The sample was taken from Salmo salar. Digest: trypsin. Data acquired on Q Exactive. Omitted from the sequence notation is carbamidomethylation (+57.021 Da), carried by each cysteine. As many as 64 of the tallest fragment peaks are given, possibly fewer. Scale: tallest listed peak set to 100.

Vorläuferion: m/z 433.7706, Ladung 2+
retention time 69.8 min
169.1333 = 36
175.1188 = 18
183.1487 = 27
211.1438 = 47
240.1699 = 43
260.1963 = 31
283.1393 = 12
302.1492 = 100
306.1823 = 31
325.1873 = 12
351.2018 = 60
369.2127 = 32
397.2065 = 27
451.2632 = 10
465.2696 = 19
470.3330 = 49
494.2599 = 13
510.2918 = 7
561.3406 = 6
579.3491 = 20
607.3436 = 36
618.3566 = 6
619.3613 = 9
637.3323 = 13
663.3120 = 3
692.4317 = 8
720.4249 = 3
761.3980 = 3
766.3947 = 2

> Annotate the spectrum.
y2+ +IK	260.1963
y4+ +LP	470.3330
b4+	397.2065
b5+ +L	510.2918
b6+ +P	607.3436
b7+ +I	720.4249
a4+	369.2127
a6+	579.3491
a7+	692.4317

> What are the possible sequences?
EGIPLPIK 85%

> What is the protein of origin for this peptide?
Large ribosomal subunit protein uL11 (RM11, B5XBZ9), residues 62 to 69.

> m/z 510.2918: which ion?
The peak at m/z 510.2918 comes from b5+, that is, the first 5 residues (EGIPL), charge 1+.

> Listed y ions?
y2 and y4.